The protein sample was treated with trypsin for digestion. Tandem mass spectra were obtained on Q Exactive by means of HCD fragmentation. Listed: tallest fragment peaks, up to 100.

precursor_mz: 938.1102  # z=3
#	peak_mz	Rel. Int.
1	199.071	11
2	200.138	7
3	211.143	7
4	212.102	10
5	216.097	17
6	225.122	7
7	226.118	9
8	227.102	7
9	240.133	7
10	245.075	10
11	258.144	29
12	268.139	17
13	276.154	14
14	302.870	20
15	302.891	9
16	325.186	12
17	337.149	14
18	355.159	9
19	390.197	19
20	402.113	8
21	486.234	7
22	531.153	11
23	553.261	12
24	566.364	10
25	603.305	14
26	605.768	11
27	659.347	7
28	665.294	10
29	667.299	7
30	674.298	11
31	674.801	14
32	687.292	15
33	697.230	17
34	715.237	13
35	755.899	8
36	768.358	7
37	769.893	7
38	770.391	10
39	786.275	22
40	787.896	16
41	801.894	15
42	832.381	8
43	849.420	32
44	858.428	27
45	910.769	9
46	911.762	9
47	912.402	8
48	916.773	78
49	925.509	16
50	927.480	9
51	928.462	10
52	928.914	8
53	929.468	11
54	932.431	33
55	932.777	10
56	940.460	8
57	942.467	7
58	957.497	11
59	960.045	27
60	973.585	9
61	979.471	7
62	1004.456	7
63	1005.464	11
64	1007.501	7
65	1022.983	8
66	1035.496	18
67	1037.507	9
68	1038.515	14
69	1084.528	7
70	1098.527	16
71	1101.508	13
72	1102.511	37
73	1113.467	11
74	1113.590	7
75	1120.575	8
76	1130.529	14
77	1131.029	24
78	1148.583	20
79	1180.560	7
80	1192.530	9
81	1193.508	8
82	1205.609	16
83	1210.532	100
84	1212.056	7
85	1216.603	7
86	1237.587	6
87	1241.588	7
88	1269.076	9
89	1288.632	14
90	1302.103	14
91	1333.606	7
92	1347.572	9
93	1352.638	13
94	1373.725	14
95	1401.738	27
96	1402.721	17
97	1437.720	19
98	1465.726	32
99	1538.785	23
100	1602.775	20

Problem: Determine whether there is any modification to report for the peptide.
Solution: Yes, modified as follows: cyclisation to pyroglutamate on the N-terminus and oxidation on M12.

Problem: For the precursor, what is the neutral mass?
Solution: By the relation M = (m/z − 1.00728) × 3, M is 2811.309 Da.

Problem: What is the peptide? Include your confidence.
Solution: [Gln->pyro-Glu]-QRPGQGLEWIGM[Oxidation]IHPNSGSTNYNEK 99%

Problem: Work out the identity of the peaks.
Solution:
* 1210.532 = y11
* 916.773 = p-CH4SO^3
* 932.431 = p-NH3^3
* 1465.726 = b13
* 849.420 = b8
* 258.144 = y2-H2O
* 1131.029 = b21^2 M+1
* 1538.785 = b14-CH4SO
* 1602.775 = b14
* 1148.583 = b10
* 390.197 = y3
* 1437.720 = a13
* 1035.496 = b9
* 268.139 = b2
* 1205.609 = b11
* 801.894 = b14^2
* 1130.529 = b21^2
* 603.305 = b11^2
* 1288.632 = b12-CH4SO
* 674.801 = y12^2 M+1
* 276.154 = y2
* 1352.638 = b12
* 553.261 = y4
* 605.768 = y11^2
* 1113.467 = y10
* 674.298 = y12^2
* 665.294 = y12-H2O^2
* 1192.530 = y11-H2O
* 1269.076 = b23^2
* 912.402 = y8
* 1022.983 = b19^2
* 1193.508 = y11-NH3
* 1333.606 = b24^2
* 979.471 = b18^2
* 1212.056 = b22^2
* 1007.501 = a9
* 768.358 = y6
* 486.234 = internal GLEW
* 667.299 = y5

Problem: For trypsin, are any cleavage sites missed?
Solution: Zero missed sites.

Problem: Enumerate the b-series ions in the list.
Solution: b2, b8, b9, b10, b11, b12, b13, b14, b18, b19, b21, b22, b23 and b24.